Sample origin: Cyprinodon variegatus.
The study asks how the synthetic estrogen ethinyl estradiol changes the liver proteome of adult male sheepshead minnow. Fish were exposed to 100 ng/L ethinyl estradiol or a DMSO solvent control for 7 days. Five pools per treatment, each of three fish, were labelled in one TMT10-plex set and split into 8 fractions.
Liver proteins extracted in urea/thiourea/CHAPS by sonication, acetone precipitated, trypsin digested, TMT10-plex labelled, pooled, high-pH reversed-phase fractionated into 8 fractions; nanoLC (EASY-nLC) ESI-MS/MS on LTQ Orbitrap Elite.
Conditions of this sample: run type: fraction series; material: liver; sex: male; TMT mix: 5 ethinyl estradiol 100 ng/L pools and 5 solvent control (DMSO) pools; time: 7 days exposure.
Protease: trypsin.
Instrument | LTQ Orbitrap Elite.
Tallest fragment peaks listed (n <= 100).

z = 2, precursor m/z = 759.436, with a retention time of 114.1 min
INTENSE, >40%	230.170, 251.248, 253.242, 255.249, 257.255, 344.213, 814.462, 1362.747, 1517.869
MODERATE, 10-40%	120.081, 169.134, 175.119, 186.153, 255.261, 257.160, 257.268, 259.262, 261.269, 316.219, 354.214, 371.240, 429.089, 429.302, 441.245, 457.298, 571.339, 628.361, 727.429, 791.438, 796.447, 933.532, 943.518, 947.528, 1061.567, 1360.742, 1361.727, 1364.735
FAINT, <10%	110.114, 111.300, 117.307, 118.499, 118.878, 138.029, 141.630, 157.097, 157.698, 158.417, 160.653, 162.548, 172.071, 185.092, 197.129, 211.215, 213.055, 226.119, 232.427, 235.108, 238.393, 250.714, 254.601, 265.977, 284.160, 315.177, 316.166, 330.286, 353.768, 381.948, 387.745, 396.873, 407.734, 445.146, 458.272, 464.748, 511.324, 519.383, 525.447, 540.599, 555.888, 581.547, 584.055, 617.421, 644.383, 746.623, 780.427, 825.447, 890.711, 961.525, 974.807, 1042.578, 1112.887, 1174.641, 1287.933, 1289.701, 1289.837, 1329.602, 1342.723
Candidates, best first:
  (tmt)-NINGVSFVSPVR (0.99)
Elemental formula: C65[13C]4H113N18[15N]O19
Matched intensity: 41%
Bond coverage: 10 of 11
Protein: Dipeptidyl peptidase 1 (A0A3Q2G0X3)
Location: 232-243
Measured neutral mass: 1516.857 Da
What each peak is: whole tag at 230.170, b1 at 344.213, parent at 1517.869, b6 at 814.462, y10 at 1061.567, y1 at 175.119, y3-NH3 at 354.214, b4 at 628.361, a1 at 316.219, a2 at 429.302, immonium F at 120.081, y9 at 947.528, a7 at 933.532, y3 at 371.240, y7 at 791.438, b6-H2O at 796.447, b5 at 727.429, b3 at 571.339, b2 at 457.298, y2-NH3 at 257.160, b7-H2O at 943.518, y4-NH3 at 441.245, y4 at 458.272, b7 at 961.525, y11 at 1174.641, b8-H2O at 1042.578, internal VSP at 284.160